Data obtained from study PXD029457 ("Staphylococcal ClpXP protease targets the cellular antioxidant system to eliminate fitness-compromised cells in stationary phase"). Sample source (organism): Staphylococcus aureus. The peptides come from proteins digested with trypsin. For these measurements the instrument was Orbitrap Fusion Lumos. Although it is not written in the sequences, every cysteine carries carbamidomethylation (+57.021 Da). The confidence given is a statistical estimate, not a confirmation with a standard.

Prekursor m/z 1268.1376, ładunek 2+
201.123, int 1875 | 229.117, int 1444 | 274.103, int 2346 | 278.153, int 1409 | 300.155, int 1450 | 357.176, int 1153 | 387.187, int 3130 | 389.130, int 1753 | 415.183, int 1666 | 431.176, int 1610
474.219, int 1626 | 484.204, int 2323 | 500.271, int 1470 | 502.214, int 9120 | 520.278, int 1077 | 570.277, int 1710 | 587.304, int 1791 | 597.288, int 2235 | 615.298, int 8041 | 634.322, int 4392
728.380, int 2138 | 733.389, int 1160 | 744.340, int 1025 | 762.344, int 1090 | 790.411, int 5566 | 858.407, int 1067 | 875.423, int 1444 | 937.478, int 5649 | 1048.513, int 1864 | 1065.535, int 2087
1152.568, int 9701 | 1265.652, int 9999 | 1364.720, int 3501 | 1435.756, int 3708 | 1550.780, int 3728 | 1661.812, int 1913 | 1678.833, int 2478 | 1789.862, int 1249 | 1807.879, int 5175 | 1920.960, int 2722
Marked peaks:
278.15  y2+ +MK
520.28  y4+ +EI
634.32  y5+ +N
733.39  y6+ +V
790.41  y7+ +G
937.48  y8+ +F
1065.54  y9+ +Q
1152.57  y10+ +S
1265.65  y11+ +L
1364.72  y12+ +V
1435.76  y13+ +A
1550.78  y14+ +D
1678.83  y15+ +Q
1807.88  y16+ +E
1920.96  y17+ +I
229.12  b2+ +DI
431.18  b4+ +SD
502.21  b5+ +A
615.30  b6+ +L
728.38  b7+ +I
1048.51  y9-NH3+
1661.81  y15-NH3+
1789.86  y16-H2O+
484.20  b5-H2O+
597.29  b6-H2O+
201.12  a2+
474.22  a5+
587.30  a6+
274.10  SDA internal
300.16  DAL internal
357.18  NEI internal
387.19  ISDA internal
Candidate: DISDALIEQDAVLSQFGVNEIMK
Certainty: very high
Modifications: none | Formula: C110H179N27O39S | Theoretical neutral mass: 2534.2574 Da | Bonds covered: 18 of 22 | Order not fixed by the main ion series: D1-I2, S3-D4, E20-I21, M22-K23